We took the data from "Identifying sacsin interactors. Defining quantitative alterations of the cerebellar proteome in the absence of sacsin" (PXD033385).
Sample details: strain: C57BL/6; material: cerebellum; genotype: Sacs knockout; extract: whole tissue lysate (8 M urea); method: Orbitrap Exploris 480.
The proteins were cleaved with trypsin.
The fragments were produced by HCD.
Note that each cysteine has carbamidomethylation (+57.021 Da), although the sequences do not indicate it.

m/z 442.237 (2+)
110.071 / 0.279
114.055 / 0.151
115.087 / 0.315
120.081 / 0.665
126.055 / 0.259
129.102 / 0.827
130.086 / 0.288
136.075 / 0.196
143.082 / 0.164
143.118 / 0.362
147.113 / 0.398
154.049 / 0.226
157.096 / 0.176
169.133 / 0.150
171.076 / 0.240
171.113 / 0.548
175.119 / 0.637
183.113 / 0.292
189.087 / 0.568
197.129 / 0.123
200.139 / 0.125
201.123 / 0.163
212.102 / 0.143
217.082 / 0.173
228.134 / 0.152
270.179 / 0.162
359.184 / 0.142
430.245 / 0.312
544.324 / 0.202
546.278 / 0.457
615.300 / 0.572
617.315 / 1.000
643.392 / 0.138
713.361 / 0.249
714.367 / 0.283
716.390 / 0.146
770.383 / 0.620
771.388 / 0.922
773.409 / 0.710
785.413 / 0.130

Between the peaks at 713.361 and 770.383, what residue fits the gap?
The difference is 57.022, which corresponds to glycine (G), residue mass 57.021.

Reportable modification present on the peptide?
No, there is none to report.

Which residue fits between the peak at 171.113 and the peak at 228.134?
The difference is 57.021, which corresponds to glycine (G), residue mass 57.021.

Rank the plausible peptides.
1) LGGPEPWK - 99%

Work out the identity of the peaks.
y1 147.11
y3 430.25
y6 713.36
y7 770.38
b2 171.11
b3 228.13
y1-H2O 129.10
y1-NH3 130.09
a2 143.12
a3 200.14
int(GGP) 212.10

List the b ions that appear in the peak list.
b2 and b3.

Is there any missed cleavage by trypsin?
No missed sites.

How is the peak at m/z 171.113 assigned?
The ion b2 gives the peak at m/z 171.113; it corresponds to the first 2 residues (LG), charge 1+.

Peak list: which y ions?
y1, y3, y6 and y7.